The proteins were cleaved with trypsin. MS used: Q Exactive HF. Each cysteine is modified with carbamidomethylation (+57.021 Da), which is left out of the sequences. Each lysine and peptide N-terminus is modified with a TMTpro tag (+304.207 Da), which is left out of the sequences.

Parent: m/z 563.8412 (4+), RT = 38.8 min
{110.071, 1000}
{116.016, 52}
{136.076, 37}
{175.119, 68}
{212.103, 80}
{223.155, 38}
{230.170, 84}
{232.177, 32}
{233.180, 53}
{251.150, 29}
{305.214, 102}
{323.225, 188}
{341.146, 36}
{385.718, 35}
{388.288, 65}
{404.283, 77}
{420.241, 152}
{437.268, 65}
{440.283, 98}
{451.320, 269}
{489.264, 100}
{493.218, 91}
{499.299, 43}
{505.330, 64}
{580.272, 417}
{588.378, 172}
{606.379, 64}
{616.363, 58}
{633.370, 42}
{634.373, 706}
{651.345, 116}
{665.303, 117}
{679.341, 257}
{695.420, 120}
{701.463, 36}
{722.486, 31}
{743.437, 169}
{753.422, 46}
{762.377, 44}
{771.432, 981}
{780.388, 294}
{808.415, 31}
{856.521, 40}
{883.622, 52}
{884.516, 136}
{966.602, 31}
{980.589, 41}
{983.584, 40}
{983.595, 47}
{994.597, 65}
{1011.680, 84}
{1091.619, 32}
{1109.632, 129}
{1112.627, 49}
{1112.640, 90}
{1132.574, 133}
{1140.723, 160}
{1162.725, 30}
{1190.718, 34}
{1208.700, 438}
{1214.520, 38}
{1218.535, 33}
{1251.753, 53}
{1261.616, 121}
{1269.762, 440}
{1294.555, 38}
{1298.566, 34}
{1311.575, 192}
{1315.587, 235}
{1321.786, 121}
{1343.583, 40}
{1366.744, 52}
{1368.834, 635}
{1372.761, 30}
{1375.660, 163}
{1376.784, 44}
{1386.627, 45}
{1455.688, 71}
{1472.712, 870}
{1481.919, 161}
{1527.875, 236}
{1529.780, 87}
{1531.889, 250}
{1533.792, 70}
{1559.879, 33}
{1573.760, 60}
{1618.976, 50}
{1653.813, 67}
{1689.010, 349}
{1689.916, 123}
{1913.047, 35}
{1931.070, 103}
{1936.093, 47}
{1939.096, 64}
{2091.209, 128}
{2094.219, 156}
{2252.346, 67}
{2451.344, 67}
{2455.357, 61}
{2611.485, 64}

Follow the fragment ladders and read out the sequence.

The precursor at m/z 563.8412, charge 4+, has a neutral mass of 2251.336 Da.

The y series goes from the C-terminus, and its starting value is water plus a proton (19.018):
y1 451.320: +432.302 = K(+304.21)
y2 883.622: +432.302 = K(+304.21)
y3 1011.680: +128.058 = Q
y4 1140.723: +129.043 = E
y5 1269.762: +129.039 = E
y6 1368.834: +99.072 = V
y7 1481.919: +113.085 = L/I
y8 1618.976: +137.057 = H
From the final y ion to the full peptide (MH+): 633.37 = a gap, left open

Series: b; read from: N-terminus; start: a proton (1.007):
b1 404.283: +403.276 = V with the terminal +304.21
b2 505.330: +101.047 = T
b3 634.373: +129.043 = E
b4 771.432: +137.059 = H
b5 884.516: +113.084 = L/I
b6 983.584: +99.068 = V
b7 1112.627: +129.043 = E

Sequence matched: VTEHIVEEQKK (theoretical mass 2251.336 Da). Caveat: nothing in these steps tells L from I.

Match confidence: 0.99
Fragment assignments: 110.071 [Imm-H], 305.214 [cleaved tag], 404.283 [b1], 451.320 [y1], 505.330 [b2], 606.379 [a3], 616.363 [b3-H2O], 634.373 [b3], 743.437 [a4], 753.422 [b4-H2O], 771.432 [b4], 856.521 [a5], 883.622 [y2], 884.516 [b5], 983.584 [b6], 1011.680 [y3], 1112.627 [b7], 1140.723 [y4], 1251.753 [y5-H2O], 1269.762 [y5], 1368.834 [y6], 1481.919 [y7], 1618.976 [y8], 2252.346 [precursor]